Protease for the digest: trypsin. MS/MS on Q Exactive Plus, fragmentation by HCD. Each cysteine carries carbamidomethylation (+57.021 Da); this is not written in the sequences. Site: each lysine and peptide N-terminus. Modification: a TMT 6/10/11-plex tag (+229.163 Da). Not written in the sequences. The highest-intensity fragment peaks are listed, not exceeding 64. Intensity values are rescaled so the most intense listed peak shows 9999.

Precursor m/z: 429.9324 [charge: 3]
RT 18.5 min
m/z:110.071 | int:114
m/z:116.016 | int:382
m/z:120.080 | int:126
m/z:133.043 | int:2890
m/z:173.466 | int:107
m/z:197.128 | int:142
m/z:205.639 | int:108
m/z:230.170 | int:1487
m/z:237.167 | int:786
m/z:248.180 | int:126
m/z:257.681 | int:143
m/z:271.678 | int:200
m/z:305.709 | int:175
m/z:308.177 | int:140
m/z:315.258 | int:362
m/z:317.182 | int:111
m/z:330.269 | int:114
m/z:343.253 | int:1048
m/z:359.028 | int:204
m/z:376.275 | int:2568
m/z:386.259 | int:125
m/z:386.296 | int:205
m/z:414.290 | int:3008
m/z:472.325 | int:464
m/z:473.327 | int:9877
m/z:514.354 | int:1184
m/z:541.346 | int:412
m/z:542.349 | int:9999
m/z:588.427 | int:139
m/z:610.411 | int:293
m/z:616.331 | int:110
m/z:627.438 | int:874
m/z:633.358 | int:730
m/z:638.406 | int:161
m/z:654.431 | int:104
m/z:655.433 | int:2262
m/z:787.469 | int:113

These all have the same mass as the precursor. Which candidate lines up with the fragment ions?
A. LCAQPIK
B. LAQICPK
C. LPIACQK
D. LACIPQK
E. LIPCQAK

B.

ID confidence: 0.99
Interpreted peaks:
  542.35 b3
  473.33 y2
  414.29 b2
  133.04 imm. C(cam)
  376.28 y1
  655.43 b4
  230.17 tag ion
  514.35 a3
  343.25 b1
  627.44 a4
  237.17 y2++
  633.36 y3
  315.26 a1
  386.30 a2
  638.41 b4-NH3
  317.18 y3++
  616.33 y3-NH3